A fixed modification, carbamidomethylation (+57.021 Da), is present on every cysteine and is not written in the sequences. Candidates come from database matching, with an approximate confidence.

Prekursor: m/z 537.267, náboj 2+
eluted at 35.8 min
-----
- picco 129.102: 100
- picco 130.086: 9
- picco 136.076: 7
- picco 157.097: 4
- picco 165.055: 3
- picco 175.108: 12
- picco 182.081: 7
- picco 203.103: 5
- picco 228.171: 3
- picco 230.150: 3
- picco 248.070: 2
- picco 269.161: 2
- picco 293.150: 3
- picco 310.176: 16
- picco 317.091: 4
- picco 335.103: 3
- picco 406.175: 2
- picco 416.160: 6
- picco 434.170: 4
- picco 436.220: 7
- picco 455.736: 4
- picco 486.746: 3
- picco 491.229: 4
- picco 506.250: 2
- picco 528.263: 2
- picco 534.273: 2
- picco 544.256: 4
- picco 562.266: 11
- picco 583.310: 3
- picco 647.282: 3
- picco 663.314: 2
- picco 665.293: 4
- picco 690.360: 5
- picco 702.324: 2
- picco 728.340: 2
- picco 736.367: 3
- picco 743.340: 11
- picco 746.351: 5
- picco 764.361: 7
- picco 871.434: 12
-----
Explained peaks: {"y1+": 182.08, "y2+": 310.18, "y5+": 583.31, "y6+": 743.34, "y7+": 871.43, "y7++": 436.22, "y8++": 486.75, "b2+": 203.10, "b4+": 491.23, "b6+": 665.29, "b7+": 764.36, "y2-NH3+": 293.15, "b6-H2O+": 647.28, "b7-H2O+": 746.35, "a2+": 175.11, "a7+": 736.37, "parent-H2O++": 528.26, "int(CSS-H2O)": 317.09, "int(CSS)": 335.10, "int(CSSV)": 434.17, "imm. Y": 136.08}
Likeliest peptide: TTKCSSVKY - confident, 99%
Modifications: only the fixed ones | Chemical formula: C45H76N12O16S | Calculated mass: 1072.5223 Da | Precursor neutral mass: 1072.519 Da | Specificity: one end was not made by the enzyme

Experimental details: Protease: Asp-N. Acquired on Orbitrap Exploris 480 with HCD.